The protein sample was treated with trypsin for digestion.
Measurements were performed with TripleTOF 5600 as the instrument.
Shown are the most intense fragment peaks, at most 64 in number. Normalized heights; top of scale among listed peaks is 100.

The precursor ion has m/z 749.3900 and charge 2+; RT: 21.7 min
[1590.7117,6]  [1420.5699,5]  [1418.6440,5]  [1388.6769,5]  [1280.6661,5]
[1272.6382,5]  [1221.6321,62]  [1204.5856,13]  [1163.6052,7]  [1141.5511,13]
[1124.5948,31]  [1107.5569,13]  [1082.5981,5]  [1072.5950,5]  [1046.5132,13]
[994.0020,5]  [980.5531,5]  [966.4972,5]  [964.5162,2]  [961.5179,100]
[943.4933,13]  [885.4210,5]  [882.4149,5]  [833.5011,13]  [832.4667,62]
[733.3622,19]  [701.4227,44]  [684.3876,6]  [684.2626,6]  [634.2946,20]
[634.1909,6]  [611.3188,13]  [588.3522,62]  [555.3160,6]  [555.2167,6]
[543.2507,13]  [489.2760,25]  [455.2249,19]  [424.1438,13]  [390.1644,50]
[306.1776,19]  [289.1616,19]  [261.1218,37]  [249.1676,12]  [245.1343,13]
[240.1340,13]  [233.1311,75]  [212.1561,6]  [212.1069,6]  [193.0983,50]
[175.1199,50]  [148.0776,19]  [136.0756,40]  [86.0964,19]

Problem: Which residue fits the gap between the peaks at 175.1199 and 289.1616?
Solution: Taking the difference yields 114.0417, in agreement with asparagine (N), residue mass 114.0429.

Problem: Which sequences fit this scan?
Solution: IYPYEMLVVTNR
Match probability: 99%

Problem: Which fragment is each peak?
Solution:
- 86.0964: imm L/I
- 136.0756: imm Y
- 175.1199: y1
- 233.1311: YP-CO internal
- 245.1343: ML internal
- 261.1218: YP internal
- 289.1616: y2
- 390.1644: PYE internal
- 489.2760: y4
- 588.3522: y5
- 611.3188: y10++
- 634.2946: PYEML internal
- 701.4227: y6
- 733.3622: PYEMLV internal
- 832.4667: y7
- 943.4933: y8-H2O
- 961.5179: y8
- 1107.5569: y9-NH3
- 1124.5948: y9
- 1204.5856: y10-NH3
- 1221.6321: y10

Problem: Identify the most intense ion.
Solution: At m/z 961.5179: y8, corresponding to the last 8 residues (EMLVVTNR), charge 1+.

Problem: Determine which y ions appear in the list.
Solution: y1, y2, y4, y5, y6, y7, y8, y9 and y10.

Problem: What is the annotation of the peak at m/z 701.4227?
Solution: At m/z 701.4227 the ion is y6, which denotes the last 6 residues (LVVTNR), charge 1+.